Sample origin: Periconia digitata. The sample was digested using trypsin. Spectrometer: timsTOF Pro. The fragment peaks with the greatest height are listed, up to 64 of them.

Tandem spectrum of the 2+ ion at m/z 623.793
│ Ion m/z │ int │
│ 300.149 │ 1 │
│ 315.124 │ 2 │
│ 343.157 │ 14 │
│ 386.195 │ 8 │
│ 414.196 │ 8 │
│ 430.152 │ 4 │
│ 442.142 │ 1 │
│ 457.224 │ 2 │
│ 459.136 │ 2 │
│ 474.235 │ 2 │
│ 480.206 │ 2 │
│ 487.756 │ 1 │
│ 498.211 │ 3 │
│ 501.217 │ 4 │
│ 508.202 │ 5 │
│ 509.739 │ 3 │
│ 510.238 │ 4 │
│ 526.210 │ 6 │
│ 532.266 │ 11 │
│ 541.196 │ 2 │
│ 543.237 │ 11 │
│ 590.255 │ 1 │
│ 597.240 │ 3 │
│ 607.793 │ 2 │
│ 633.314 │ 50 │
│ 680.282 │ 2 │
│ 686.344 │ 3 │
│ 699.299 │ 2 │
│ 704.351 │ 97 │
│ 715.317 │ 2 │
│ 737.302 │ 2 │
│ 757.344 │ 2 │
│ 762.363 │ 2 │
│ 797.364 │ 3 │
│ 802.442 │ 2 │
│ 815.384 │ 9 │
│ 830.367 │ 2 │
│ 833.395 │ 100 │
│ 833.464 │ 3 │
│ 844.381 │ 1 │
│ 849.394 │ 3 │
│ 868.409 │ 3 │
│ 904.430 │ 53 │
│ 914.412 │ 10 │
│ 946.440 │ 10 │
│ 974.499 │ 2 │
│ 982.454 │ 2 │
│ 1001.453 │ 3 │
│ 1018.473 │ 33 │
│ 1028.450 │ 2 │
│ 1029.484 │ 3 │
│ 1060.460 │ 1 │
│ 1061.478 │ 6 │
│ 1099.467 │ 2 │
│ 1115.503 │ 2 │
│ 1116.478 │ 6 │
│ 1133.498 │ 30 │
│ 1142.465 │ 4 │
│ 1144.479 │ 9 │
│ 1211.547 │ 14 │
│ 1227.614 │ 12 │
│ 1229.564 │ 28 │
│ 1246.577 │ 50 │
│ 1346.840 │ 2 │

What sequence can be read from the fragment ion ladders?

A neutral mass of 1245.571 Da follows from the precursor at m/z 623.793 with charge 2+.

The y ions, taken from the C-terminus, build up from water plus a proton (19.018):
y? 532.266: +513.248 = an unread stretch
y? 633.314: +101.048 = T
y? 704.351: +71.037 = A
y? 833.395: +129.044 = E
y? 904.430: +71.035 = A
y? 1018.473: +114.043 = N
y? 1133.498: +115.025 = D
From the last y ion to the whole peptide (MH+): 113.08 = L/I

b ions: N-terminus first, starting mass one proton (1.007):
b? 343.157: +342.150 = an unread stretch
b? 414.196: +71.039 = A
b? 543.237: +129.041 = E
b? 715.317: +172.080 = tentatively A + T, order unknown
How far from the last b ion to MH+ minus water? 513.25 = an unread stretch

That gives LDNAEAT(513.248 Da); these steps do not settle the rest. Any L could be I.

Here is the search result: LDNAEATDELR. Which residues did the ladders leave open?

DELR weighs 513.255, for the gap of 513.248.
Its calculated mass is 1245.584 Da, and the precursor gives 1245.571.

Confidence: 99%
Matched peaks: b3 343.157; b4 414.196; int DNAE 430.152; y9^2 509.739; b5-NH3 526.210; y4 532.266; b5 543.237; b6-NH3 597.240; y5 633.314; y6-H2O 686.344; y6 704.351; b7 715.317; y7-H2O 815.384; y7 833.395; y8 904.430; y9-NH3 1001.453; y9 1018.473; y10-NH3 1116.478; y10 1133.498; parent 1246.577